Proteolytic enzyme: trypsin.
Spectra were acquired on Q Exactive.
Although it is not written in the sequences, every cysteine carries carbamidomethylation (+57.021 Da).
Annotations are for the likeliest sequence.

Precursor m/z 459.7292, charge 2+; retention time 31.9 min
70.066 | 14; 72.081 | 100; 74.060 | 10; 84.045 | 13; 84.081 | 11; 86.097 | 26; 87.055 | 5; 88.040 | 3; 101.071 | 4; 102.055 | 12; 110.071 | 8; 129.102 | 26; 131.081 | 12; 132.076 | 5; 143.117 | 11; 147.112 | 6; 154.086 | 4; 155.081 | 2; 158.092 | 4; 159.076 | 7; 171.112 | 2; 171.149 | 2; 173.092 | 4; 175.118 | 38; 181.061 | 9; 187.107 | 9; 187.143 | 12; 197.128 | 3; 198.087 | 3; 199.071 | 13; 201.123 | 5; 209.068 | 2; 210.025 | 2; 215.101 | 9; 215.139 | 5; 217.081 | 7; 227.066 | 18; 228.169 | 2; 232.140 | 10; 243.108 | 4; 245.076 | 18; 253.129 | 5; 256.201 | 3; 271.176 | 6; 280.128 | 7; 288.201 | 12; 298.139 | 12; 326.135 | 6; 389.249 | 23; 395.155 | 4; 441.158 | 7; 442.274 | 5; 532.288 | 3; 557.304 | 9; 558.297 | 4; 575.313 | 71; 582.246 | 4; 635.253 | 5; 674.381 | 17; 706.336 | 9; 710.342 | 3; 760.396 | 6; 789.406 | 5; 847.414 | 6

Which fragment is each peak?
72.081 = immonium V, 575.313 = y5, 175.118 = y1, 86.097 = immonium L/I, 389.249 = y3, 245.076 = b2, 227.066 = b2-H2O, 674.381 = y6, 84.045 = immonium E-H2O, 288.201 = y2, 102.055 = a1, 187.143 = int TI-CO, 74.060 = immonium T, 557.304 = y5-H2O, 187.107 = int DV-CO, 215.101 = int DV, 441.158 = b4-H2O, 217.081 = a2, 271.176 = y2-NH3, 326.135 = b3-H2O, 789.406 = y7, 442.274 = y4-H2O, 215.139 = int TI, 158.092 = y1-NH3, 173.092 = int AT, 88.040 = immonium D, 197.128 = int TI-H2O, 155.081 = int AT-H2O

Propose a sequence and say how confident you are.
EDVDATIR - confident

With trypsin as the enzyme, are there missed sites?
The peptide contains none.